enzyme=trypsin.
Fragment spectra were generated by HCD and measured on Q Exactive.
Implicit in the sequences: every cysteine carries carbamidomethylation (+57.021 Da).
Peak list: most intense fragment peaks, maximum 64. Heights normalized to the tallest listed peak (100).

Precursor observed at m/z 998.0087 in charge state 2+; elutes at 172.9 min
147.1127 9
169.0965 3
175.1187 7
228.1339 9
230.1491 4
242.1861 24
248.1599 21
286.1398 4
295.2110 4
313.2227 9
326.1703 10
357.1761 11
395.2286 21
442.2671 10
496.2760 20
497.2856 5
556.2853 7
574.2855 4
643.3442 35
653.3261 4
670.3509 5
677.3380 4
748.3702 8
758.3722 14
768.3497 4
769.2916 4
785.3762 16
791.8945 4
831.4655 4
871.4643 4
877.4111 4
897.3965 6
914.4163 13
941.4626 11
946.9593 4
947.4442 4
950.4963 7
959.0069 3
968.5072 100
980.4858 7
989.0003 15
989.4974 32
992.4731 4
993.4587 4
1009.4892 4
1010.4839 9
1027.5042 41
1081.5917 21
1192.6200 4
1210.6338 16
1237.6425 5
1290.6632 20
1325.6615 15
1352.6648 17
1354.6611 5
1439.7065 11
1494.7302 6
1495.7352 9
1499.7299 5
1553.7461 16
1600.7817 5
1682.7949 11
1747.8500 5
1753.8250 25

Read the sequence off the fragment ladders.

The precursor has m/z 998.0087 and charge 2+, which gives a neutral mass of 1994.003 Da.

y series, read from the C-terminus, beginning at water plus a proton (19.018):
y1 147.1127: +128.0949 = K
y2 248.1599: +101.0472 = T
y3 395.2286: +147.0687 = F
y4 496.2760: +101.0474 = T
y5 643.3442: +147.0682 = F
y6 758.3722: +115.0280 = D
y8 968.5072: +210.1350 = a gap that may be L/I + P (this step gives no order)
y9 1081.5917: +113.0845 = L/I
y10 1210.6338: +129.0421 = E
y11 1325.6615: +115.0277 = D
y12 1439.7065: +114.0450 = N
y13 1553.7461: +114.0396 = N
y14 1682.7949: +129.0488 = E
y15 1753.8250: +71.0301 = A
MH+ - last y ion: 241.19 = a gap that may be K + L/I (this step gives no order)

From a start of one proton (1.007), the b ions read from the N-terminal end:
b2 242.1861: +241.1788 = a gap that may be K + L/I (this step gives no order)
b3 313.2227: +71.0366 = A
b4 442.2671: +129.0444 = E
b6 670.3509: +228.0838 = a gap that may be M + P, or N + N (this step gives no order)
b7 785.3762: +115.0253 = D
b8 914.4163: +129.0401 = E
b9 1027.5042: +113.0879 = L/I
b11 1237.6425: +210.1383 = a gap that may be L/I + P (this step gives no order)
b12 1352.6648: +115.0223 = D
b13 1499.7299: +147.0651 = F
b14 1600.7817: +101.0518 = T
b15 1747.8500: +147.0683 = F
Step from the final b ion to the whole peptide (MH+ - H2O): 229.15 = a gap that may be K + T (this step gives no order)

Result: [gap 241.1788]AENNDEL[gap 210.1383]DFTFTK, incomplete where a mass is shown. L is written for L/I.

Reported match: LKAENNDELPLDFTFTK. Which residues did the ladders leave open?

LK accounts for the 241.1788 gap (calc. 241.179).
PL accounts for the 210.1383 gap (calc. 210.137).
Peptide mass: 1994.000 Da (calculated).

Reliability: secure
Assignments:
  147.1127 y1
  230.1491 y2-H2O
  242.1861 b2
  248.1599 y2
  295.2110 b3-H2O
  313.2227 b3
  326.1703 internal-PLD
  395.2286 y3
  442.2671 b4
  496.2760 y4
  574.2855 internal-PLDFT
  643.3442 y5
  653.3261 b6-NH3
  670.3509 b6
  758.3722 y6
  768.3497 b7-NH3
  785.3762 b7
  791.8945 b14-H2O 2+
  877.4111 y15 2+
  897.3965 b8-NH3
  914.4163 b8
  941.4626 y16 2+
  950.4963 y8-H2O
  968.5072 y8
  989.0003 prec-H2O 2+
  989.4974 prec-NH3 2+
  1009.4892 b9-H2O
  1010.4839 b9-NH3
  1027.5042 b9
  1081.5917 y9
  1192.6200 y10-H2O
  1210.6338 y10
  1237.6425 b11
  1325.6615 y11
  1352.6648 b12
  1439.7065 y12
  1499.7299 b13
  1553.7461 y13
  1600.7817 b14
  1682.7949 y14
  1747.8500 b15
  1753.8250 y15